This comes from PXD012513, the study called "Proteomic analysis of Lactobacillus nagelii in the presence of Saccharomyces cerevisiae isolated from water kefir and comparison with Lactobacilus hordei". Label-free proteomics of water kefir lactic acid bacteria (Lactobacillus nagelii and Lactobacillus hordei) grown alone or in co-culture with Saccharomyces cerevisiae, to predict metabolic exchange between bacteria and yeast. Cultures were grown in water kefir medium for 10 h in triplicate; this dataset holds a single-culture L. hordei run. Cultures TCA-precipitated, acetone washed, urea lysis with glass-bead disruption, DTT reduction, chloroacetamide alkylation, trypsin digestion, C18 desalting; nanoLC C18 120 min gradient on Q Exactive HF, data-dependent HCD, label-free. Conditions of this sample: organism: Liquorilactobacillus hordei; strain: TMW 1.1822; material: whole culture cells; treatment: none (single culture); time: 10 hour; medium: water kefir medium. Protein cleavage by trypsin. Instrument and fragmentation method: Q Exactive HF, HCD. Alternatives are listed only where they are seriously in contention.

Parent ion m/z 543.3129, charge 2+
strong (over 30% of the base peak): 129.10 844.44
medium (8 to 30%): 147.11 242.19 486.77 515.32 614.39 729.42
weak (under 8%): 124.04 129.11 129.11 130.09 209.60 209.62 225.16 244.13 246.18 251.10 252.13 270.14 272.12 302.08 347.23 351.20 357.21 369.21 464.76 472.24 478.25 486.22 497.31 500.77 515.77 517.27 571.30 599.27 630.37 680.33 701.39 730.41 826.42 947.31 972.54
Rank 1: IKDDVPATVK
Confidence in the match: leaning
Not ruled out: LKDDVPATVK (doubtful)
Precursor neutral mass: 1084.611 Da
Peak assignments, assuming the first: y1 147.11; y2 246.18; y3 347.23; y5 515.32; y6 614.39; y7 729.42; y8 844.44; y9 972.54; y9++ 486.77; b2 242.19; b3 357.21; b4 472.24; b5 571.30; y1-H2O 129.10; y1-NH3 130.09; y5-H2O 497.31; y8-H2O 826.42; y9-NH3++ 478.25; b2-NH3 225.16; internal-KD 244.13; internal-PAT-H2O 252.13; internal-PAT 270.14; internal-VPAT 369.21